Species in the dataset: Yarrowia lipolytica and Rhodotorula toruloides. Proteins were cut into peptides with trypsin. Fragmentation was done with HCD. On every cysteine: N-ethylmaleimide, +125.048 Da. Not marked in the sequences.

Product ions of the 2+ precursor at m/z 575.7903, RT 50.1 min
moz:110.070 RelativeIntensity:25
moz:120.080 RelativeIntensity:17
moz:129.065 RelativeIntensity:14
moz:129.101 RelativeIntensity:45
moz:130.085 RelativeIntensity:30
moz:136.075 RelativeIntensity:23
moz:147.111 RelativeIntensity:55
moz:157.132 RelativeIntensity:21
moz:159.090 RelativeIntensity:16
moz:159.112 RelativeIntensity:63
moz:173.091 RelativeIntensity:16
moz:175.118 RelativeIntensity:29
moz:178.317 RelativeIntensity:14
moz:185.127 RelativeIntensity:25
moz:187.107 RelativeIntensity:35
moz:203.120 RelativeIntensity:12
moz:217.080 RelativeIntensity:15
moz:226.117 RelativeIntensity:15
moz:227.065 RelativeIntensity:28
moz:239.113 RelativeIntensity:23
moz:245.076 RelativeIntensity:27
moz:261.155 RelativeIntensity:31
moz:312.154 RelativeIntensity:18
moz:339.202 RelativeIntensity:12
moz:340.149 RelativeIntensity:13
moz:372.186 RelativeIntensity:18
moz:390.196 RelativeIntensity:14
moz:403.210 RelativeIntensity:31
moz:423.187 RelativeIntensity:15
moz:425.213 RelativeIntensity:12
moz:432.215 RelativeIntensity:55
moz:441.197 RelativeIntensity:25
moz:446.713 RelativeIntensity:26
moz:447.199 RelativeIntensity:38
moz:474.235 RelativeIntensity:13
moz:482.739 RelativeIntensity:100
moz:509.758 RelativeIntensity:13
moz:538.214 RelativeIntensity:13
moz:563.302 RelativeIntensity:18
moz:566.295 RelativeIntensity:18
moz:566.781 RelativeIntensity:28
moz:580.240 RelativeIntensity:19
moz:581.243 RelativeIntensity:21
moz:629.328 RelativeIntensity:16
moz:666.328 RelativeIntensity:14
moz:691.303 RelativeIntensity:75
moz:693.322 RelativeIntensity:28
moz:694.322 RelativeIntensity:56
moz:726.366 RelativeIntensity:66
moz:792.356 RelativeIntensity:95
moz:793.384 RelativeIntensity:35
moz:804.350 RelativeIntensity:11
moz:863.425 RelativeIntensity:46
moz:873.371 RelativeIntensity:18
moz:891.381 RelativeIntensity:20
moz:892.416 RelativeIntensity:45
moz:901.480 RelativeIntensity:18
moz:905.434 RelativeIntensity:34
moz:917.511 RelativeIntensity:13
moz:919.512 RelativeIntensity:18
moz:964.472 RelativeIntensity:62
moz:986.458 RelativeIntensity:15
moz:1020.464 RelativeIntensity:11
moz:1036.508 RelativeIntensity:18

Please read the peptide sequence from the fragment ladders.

Precursor m/z 575.7903, charge 2+, neutral mass 1149.566 Da.

Starting from water plus a proton (19.018), the y series reads from the C-terminus:
y1 147.111: +128.093 = K
y 563.302: +416.191 = a stretch of undetermined residues
y 726.366: +163.064 = Y
y 863.425: +137.059 = H
y 964.472: +101.047 = T
MH+ - last y ion: 186.10 = maybe S + V; order not shown

b ladder (N-terminus first), start = proton (1.007):
b2 187.107: +186.100 = maybe S + V; order not shown
b4 425.213: +238.106 = maybe H + T; order not shown
b 804.350: +379.137 = a stretch of undetermined residues
b 891.381: +87.031 = S
From the final b ion to the whole peptide (MH+ minus water): 241.18 = maybe K + L/I; order not shown

Joining the ladders at b 804.350 and y 563.302: 216.07 = maybe D + T, or E + S; order not shown
Joining the ladders at b 891.381 and y 147.111: 113.09 = L/I

From these steps alone: <gap 186.100>THY<gap 216.07>SLK. Any L could be I.

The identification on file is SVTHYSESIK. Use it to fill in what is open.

SV accounts for the 186.100 gap (calc. 186.100).
SE accounts for the 216.07 gap (calc. 216.075).
Its calculated mass is 1149.567 Da, and the precursor gives 1149.566.

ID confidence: confident, 99%
Peaks accounted for:
482.739 y(8)(2+)
726.366 y(6)
159.112 a(2)
964.472 y(8)
432.215 y(7)(2+)
147.111 y(1)
863.425 y(7)
129.101 y(1)-18
187.107 b(2)
130.085 y(1)-17
566.781 precursor-18(2+)
110.070 imm(H)
136.075 imm(Y)
891.381 b(8)
563.302 y(5)
873.371 b(8)-18
986.458 b(9)-18
425.213 b(4)
804.350 b(7)